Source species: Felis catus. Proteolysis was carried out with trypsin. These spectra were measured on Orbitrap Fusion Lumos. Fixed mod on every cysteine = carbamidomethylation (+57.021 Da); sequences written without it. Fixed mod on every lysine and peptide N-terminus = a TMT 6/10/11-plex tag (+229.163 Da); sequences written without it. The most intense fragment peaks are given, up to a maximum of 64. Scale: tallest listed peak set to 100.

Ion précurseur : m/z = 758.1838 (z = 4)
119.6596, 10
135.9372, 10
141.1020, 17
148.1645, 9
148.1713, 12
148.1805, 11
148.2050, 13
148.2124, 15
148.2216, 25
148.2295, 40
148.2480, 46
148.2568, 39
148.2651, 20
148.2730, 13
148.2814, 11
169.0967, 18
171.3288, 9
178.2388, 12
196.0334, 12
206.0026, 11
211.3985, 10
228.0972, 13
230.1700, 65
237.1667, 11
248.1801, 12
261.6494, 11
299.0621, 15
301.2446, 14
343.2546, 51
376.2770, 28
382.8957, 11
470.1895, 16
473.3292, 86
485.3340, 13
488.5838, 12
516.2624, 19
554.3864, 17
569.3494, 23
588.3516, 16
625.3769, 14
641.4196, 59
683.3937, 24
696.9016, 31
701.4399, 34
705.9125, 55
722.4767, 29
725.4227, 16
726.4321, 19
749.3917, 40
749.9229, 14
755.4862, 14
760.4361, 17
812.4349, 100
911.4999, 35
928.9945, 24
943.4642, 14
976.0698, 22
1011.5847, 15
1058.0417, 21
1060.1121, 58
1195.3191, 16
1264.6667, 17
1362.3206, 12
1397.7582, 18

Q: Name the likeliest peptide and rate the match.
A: IPENEVPAPVKPGPDTTSTPAPK
Probability: 0.99

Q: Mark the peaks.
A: 230.1700 [whole tag], 237.1667 [y2++], 343.2546 [b1], 376.2770 [y1], 470.1895 [int PENE], 473.3292 [y2], 554.3864 [int PVK], 569.3494 [b3], 641.4196 [y4], 683.3937 [b4], 722.4767 [int PAPVK], 812.4349 [b5], 911.4999 [b6], 976.0698 [y15++], 1011.5847 [y16++], 1060.1121 [y17++], 1397.7582 [y12]

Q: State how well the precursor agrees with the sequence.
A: Against the calculated m/z of 758.1836, the error is +0.2 ppm.

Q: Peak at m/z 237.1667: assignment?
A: The signal at m/z 237.1667 corresponds to y2++, namely the last 2 residues (PK), charge 2+.

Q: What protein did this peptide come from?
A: Intersectin 1 (ITSN1, A0ABI7YSG7), residues 804 to 826.